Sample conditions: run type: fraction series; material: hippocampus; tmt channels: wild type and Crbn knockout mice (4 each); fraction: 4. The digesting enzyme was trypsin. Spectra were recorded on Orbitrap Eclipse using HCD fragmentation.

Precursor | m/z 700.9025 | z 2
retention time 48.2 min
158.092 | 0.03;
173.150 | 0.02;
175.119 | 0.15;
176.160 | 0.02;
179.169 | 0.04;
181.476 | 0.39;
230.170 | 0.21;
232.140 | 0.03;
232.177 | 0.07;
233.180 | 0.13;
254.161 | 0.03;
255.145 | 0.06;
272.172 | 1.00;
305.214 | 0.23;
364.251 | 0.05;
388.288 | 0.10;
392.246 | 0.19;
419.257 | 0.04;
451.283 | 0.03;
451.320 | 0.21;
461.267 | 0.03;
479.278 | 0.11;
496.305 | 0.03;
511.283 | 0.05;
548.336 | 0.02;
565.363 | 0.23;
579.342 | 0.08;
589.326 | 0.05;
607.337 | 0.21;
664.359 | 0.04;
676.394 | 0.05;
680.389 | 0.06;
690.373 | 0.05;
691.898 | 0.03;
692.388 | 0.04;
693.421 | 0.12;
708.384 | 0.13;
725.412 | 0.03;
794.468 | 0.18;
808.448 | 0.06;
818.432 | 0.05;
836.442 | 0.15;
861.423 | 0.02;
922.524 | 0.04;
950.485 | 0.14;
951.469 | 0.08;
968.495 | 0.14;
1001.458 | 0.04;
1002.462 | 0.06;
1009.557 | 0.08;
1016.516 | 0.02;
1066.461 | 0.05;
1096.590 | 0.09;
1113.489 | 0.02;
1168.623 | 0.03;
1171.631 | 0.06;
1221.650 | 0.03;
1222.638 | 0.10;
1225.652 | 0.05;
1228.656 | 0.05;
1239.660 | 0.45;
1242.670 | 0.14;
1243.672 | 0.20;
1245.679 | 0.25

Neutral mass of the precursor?
By the relation M = (m/z − 1.00728) × 2, M is 1399.790 Da.

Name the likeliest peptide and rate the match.
[TMTpro]-SSQTQNK[TMTpro] [99%]

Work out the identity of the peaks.
305.214 intact tag, 364.251 a1, 392.246 b1, 451.283 a2, 451.320 y1, 461.267 b2-H2O, 479.278 b2, 548.336 y2-NH3, 565.363 y2, 579.342 a3, 589.326 b3-H2O, 607.337 b3, 676.394 y3-NH3, 680.389 a4, 690.373 b4-H2O, 691.898 parent-H2O++, 692.388 parent-NH3++, 693.421 y3, 708.384 b4, 794.468 y4, 808.448 a5, 818.432 b5-H2O, 836.442 b5, 922.524 y5, 950.485 b6, 1009.557 y6

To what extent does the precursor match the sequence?
Calculated m/z 700.9031 implies an error of -0.8 ppm.

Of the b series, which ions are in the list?
b1, b2, b3, b4, b5 and b6.

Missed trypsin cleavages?
Zero missed sites.

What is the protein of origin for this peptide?
Protein SET (SET, Q01105, Homo sapiens), residues 183 to 189 (not unique: other genes encoding it, 3).